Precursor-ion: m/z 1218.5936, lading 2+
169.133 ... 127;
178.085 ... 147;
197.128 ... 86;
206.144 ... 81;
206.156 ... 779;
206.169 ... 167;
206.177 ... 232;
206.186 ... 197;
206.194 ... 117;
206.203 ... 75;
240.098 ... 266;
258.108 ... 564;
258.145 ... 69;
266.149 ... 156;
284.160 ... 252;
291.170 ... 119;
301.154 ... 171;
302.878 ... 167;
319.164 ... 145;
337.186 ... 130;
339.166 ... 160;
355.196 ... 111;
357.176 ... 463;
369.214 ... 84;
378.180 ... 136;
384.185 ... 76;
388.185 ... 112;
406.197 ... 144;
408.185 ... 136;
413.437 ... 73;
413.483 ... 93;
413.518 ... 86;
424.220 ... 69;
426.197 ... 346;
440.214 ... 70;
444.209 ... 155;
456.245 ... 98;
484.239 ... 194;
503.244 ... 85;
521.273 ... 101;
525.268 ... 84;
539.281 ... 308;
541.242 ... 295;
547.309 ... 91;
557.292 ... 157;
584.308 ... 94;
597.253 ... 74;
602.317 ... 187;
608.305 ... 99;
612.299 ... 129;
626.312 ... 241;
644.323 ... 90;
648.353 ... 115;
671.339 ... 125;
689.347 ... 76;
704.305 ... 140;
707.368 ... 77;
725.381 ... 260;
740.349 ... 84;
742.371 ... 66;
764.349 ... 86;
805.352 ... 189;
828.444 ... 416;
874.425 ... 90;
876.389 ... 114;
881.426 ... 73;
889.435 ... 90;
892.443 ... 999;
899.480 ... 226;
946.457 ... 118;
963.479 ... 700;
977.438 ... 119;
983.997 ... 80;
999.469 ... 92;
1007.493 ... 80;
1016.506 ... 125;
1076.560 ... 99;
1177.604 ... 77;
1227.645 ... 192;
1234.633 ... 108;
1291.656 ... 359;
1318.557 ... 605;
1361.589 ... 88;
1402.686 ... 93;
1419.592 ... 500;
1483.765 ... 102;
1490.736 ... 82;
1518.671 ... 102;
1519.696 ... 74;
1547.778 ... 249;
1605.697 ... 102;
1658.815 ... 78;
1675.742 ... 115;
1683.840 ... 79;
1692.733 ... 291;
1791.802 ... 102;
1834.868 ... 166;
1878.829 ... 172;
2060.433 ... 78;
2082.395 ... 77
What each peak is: y5 547.309, y6 +T 648.353, y8 +PM[Oxidation] 892.443, y9 +A 963.479, y10 +I 1076.560, y11 +T 1177.604, y12 +G 1234.633, y13 +G 1291.656, y15 +AQ 1490.736, y16 +G 1547.778, y18++ +AE 874.425, y19 +S 1834.868, b2 +[Acetyl]-YL 319.164, b3 +S 406.197, b4 +P 503.244, b5 +V 602.317, b6 +S 689.347, b8 +AE 889.435, b9 +G 946.457, y2-H2O 258.145, y8-CH4SO 828.444, y9-CH4SO 899.480, y14-NH3 1402.686, y16-CH4SO 1483.765, y17-H2O 1658.815, y18-CH4SO 1683.840, y21-NH3++ 1007.493, b2-H2O 301.154, b3-H2O 388.185, b5-H2O 584.308, b6-H2O 671.339, b7-H2O 742.371, b10-H2O 999.469, a1 178.085, a2 291.170, internal AEG-H2O 240.098, internal AEG 258.108, internal SPV-H2O 266.149, internal SPV 284.160, internal PVSA 355.196, internal PVSAE 484.239
Peptide matches: {"[Acetyl]-YLSPVSAEGAQGGTIAPM[Oxidation]TGTIEK": "80%", "[Acetyl]-YLSPVSAEGAQGGTIAP[Oxidation]MTGTIEK": "5%"}
Too few site-determining ions to place the modification firmly.
Organism: Mus musculus

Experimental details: Sample species: Mus musculus. Experimental condition: treatment: anti-MCCA antibody pull-down. Enzyme: trypsin. Instrument: Q Exactive, HCD.